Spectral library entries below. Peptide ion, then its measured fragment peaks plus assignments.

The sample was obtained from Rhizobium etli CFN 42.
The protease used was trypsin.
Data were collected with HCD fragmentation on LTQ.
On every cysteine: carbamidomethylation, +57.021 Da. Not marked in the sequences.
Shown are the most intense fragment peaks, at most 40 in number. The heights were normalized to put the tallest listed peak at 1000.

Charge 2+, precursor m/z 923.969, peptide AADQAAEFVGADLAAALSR
<pre>
120.08|50 Imm-F
129.11|282
143.08|54 b_2
175.12|133 y_1
178.27|51
244.09|121 DQ internal
258.11|94 b_3
262.15|55 y_2
275.14|68
315.13|106 ADQ internal
325.15|53
375.24|49 y_3
386.17|136 b_4
412.18|73
431.24|63
440.18|60 b_5-NH3
446.27|66 y_4
457.21|147 b_5
517.31|77 y_5
528.24|73 b_6
544.32|56
588.35|71 y_6
644.35|72
657.28|60 b_7
701.43|231 y_7
804.35|55 b_8
807.42|59
816.46|123 y_8
887.50|157 y_9
927.48|60 y_10-NH3
931.58|57
944.52|1000 y_10
1002.62|96
1043.59|548 y_11
1190.66|603 y_12
1259.73|103
1301.69|54 y_13-H2O
1319.70|440 y_13
1390.74|446 y_14
1461.77|171 y_15
</pre>
Confidence: very strong, 99%

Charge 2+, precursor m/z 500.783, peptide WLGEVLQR
<pre>
110.07|190
120.08|234
129.11|485
136.08|109
143.12|72
159.09|226 Imm-W
170.06|111
175.12|221 y_1
178.26|124
178.27|89
183.15|72
185.17|315
199.18|73
201.09|86
213.16|110
221.13|88
233.17|104
249.16|103
255.15|215
270.18|70
272.18|425 a_2
300.17|68 b_2
402.24|120
416.26|87 y_3
515.33|125 y_4
520.33|105
562.30|81
608.32|70
619.40|217
644.38|73 y_5
701.40|939 y_6
718.38|69
722.35|65
723.35|171
732.41|345
774.45|73
789.50|1000
814.48|288 y_7
886.42|84
902.59|131
</pre>
Confidence: very strong, 99%

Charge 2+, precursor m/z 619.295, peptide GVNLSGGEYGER
<pre>
110.07|151
129.10|202 a_2
129.11|293
157.10|135 b_2
159.08|100
175.12|245 y_1
178.27|560
200.14|208 NL-CO internal
201.09|85
212.10|65
215.14|81
228.13|76 NL internal
246.16|77
271.14|441 b_3
275.18|142
504.22|85
524.25|90 y_4
607.35|68
646.32|219
686.36|88
687.36|109
706.41|80
710.31|102 y_6
720.37|94
723.38|108
767.33|544 y_7
774.39|90
809.38|268
835.46|140
851.43|202
854.37|1000 y_8
860.89|86
870.38|99
880.42|242
964.50|429
965.49|116
967.45|216 y_9
1009.46|88
1024.57|69
1081.49|129 y_10
</pre>
Confidence: very strong, 99%

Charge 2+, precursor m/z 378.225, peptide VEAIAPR
<pre>
110.07|28
112.09|18 Imm-R-NH3
115.09|17
120.08|17
129.11|73
157.13|55 AI-CO internal
158.09|42 y_1-NH3
175.12|171 y_1
178.26|49
183.11|36
185.13|36 AI internal
192.14|27
201.09|17 EA internal
201.12|489 a_2
212.14|21
215.14|16
229.12|300 b_2
230.15|15
235.12|35
252.11|15
255.15|257 y_2-NH3
262.15|143
263.16|277
268.17|17
272.17|143 y_2
296.16|26
300.16|71 b_3
326.18|106 y_3-NH3
333.16|38
343.21|233 y_3
345.66|17
360.17|24
361.15|27
401.14|18
456.29|212 y_4
513.32|29
527.33|1000 y_5
584.35|23
638.36|68 y_6-H2O
656.37|357 y_6
</pre>
Confidence: very strong, 99%